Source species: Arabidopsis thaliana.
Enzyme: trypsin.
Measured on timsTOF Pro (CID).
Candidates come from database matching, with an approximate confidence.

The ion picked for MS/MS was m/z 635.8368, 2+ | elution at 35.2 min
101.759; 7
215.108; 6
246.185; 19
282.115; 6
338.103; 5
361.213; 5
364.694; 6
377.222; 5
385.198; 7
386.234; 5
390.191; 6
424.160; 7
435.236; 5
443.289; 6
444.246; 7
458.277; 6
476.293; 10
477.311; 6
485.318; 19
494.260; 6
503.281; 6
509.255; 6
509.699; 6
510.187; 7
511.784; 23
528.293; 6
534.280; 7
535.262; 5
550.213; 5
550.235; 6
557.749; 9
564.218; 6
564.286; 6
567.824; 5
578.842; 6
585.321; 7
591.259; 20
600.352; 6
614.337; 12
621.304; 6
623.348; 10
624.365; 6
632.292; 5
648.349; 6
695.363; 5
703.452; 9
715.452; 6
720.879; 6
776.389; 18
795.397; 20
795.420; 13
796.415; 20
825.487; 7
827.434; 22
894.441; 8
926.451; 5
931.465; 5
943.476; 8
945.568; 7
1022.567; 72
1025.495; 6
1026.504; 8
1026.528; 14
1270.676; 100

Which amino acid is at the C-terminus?
That is lysine (K).

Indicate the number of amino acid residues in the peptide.
11 residues.

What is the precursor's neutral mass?
Subtract 1.00728 from the m/z and multiply the result by 2: 1269.659 Da.

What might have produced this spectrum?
{"TFKVGDYVDVK": "very strong"}

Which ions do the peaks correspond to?
y2 = 246.19; y3 = 361.21; y5 = 623.35; y7 = 795.40; y9 = 1022.57; y9²⁺ = 511.78; y10²⁺ = 585.32; b3 = 377.22; b4 = 476.29; b6 = 648.35; b9 = 1025.50; y9-NH3²⁺ = 503.28; b4-H2O = 458.28; p = 1270.68

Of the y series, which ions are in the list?
y2, y3, y5, y7, y9 and y10.

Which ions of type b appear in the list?
b3, b4, b6 and b9.

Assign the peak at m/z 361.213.
The peak at m/z 361.213 is y3: the last 3 residues (DVK), charge 1+.